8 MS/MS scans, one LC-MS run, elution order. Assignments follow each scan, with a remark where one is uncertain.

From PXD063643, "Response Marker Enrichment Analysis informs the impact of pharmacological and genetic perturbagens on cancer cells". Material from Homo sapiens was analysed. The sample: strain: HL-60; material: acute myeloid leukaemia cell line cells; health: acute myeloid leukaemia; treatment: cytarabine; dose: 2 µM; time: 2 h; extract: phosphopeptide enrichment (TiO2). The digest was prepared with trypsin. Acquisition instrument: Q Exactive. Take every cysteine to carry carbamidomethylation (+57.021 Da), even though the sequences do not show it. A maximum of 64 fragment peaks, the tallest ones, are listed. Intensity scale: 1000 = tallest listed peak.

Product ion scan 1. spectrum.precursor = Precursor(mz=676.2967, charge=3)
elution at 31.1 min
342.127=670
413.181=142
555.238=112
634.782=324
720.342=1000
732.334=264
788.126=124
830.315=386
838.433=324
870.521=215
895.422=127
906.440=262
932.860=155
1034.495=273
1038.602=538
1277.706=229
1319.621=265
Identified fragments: y6 at 720.342, y8 at 906.440, y10 at 1034.495, b7 at 830.315, b7-H3PO4 at 732.334, b8-H3PO4 at 895.422
Likeliest peptide: SQRYS[+79.9663]GAYGASVSDEELK - 30%; S[+79.9663]QRYSGAYGASVSDEELK - 25%
Same sequence; the site is what is uncertain.
Precursor neutral mass: 2025.868 Da

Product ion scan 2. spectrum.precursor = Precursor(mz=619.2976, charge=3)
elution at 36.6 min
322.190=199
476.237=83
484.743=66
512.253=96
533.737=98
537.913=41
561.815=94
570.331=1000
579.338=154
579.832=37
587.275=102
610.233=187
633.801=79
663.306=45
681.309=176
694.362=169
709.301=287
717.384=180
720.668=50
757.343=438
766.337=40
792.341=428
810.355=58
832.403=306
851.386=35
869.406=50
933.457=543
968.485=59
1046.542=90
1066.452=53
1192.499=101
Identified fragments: y4 at 476.237, y6 at 717.384, y7 at 832.403, y8 at 933.457, y9 at 1046.542, b5 at 610.233, b6 at 709.301, b7 at 810.355, y5-NH3 at 587.275, b5-H3PO4 at 512.253, b7-H2O at 792.341, a6 at 681.309
Likeliest peptide: RS[+79.9663]TQGVTLTDLQEAEK - 55%; RST[+79.9663]QGVTLTDLQEAEK - 35%
Same sequence; the site is what is uncertain.
Precursor neutral mass: 1854.871 Da

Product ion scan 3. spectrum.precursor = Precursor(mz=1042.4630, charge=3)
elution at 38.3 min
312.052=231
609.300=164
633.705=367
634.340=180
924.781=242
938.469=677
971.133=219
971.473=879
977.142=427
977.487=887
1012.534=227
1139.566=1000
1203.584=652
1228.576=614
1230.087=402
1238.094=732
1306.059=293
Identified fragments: y5 at 634.340, y8 at 1012.534, y15^2+ at 938.469, y19^2+ at 1139.566, y21^2+ at 1203.584, y22-H3PO4^2+ at 1238.094
Likeliest peptide: TGS[+79.9663]NIS[+79.9663]GASSDISLDEQYKHQLEETKK - 35%; T[+79.9663]GSNIS[+79.9663]GASSDISLDEQYKHQLEETKK - 15%
Same sequence; the site is what is uncertain.
Precursor neutral mass: 3124.367 Da

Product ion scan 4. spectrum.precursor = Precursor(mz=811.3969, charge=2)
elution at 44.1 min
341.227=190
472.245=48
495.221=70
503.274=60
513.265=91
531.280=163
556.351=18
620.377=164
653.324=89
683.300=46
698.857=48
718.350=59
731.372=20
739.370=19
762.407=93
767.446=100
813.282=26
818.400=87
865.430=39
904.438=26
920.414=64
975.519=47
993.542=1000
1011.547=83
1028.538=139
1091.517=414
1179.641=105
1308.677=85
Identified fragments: y6 at 718.350, y7 at 865.430, y9 at 1091.517, b5 at 531.280, b8 at 904.438, y6-H3PO4 at 620.377, y7-H3PO4 at 767.446, y9-H3PO4 at 993.542, y11-H3PO4 at 1179.641, y12-H3PO4 at 1308.677, b5-H2O at 513.265, b7-H2O at 739.370, parent-H3PO4^2+ at 762.407
Likeliest peptide: SKESVPEFPLS[+79.9663]PPK - 90%
Precursor neutral mass: 1620.779 Da

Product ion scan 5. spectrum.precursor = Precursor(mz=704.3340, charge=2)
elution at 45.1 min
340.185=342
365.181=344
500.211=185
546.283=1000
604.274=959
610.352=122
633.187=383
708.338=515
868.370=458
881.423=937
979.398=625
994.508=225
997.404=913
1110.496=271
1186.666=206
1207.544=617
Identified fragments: y6 at 708.338, y7 at 868.370, y8 at 997.404, y9 at 1110.496, y10 at 1207.544, y10^2+ at 604.274, y6-H3PO4 at 610.352, y8-H2O at 979.398, int PLE at 340.185
Likeliest peptide: SIPLECPLSS[+79.9663]PK - 70%; SIPLECPLS[+79.9663]SPK - 20%
Same sequence; the site is what is uncertain.
Precursor neutral mass: 1406.653 Da

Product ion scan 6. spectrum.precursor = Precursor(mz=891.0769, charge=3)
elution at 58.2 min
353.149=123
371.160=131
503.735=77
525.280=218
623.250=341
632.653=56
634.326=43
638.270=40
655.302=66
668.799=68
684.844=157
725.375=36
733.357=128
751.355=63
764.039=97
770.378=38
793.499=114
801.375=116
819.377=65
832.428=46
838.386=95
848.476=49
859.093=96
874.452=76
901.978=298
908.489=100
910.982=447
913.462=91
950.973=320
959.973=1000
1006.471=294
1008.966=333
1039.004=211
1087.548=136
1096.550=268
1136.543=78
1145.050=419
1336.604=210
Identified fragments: y5 at 623.250, y6 at 751.355, y7 at 838.386, y9 at 1006.471, y9^2+ at 503.735, y19^2+ at 1008.966, b7 at 655.302, y5-H3PO4 at 525.280, y9-H3PO4 at 908.489, y13-H3PO4 at 1336.604, y13-H3PO4^2+ at 668.799, y16-H3PO4^2+ at 819.377, y19-H3PO4^2+ at 959.973, y21-H3PO4^2+ at 1039.004, y23-H3PO4^2+ at 1145.050, b7-NH3 at 638.270
Likeliest peptide: GLNPDGTPALSTLGGFS[+79.9663]PASKPSS[+79.9663]PR - 70%; GLNPDGTPALSTLGGFS[+79.9663]PASKPS[+79.9663]SPR - 20%
Same sequence; the site is what is uncertain.
Precursor neutral mass: 2670.209 Da

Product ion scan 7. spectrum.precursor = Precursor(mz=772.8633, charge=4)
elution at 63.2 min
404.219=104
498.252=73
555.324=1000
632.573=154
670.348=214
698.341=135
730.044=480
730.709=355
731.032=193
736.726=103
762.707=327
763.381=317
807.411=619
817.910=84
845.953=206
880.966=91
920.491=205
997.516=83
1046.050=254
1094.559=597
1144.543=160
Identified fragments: y5 at 555.324, y6 at 670.348, y7 at 807.411, y8 at 920.491, y15^2+ at 845.953, y20^3+ at 762.707, y18-H3PO4^2+ at 997.516, y19-H3PO4^2+ at 1046.050, y20-H3PO4^2+ at 1094.559
Likeliest peptide: SCDEPLTPPPHS[+79.9663]PTSMLQLIHDPVSPR - 80%
Precursor neutral mass: 3087.424 Da

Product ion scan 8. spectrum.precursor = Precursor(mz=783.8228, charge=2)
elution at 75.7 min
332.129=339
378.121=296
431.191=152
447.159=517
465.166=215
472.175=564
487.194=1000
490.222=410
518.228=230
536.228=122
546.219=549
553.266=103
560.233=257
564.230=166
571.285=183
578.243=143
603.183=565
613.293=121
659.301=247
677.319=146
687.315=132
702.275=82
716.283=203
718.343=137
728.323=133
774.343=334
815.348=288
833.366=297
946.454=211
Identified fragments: y5 at 603.183, y6 at 716.283, b5 at 578.243, b6 at 677.319, b5-H2O at 560.233, b6-H2O at 659.301, b8-H2O at 833.366, b9-H2O at 946.454
Likeliest peptide: IDFDSVSSIMAS[+79.9663]SQ - 40%; IDFDSVSSIMASS[+79.9663]Q - 30%; IDFDSVSS[+79.9663]IMASSQ - 10%; IDFDSVS[+79.9663]SIMASSQ - 5%
Same sequence; the site is what is uncertain.
Precursor neutral mass: 1565.631 Da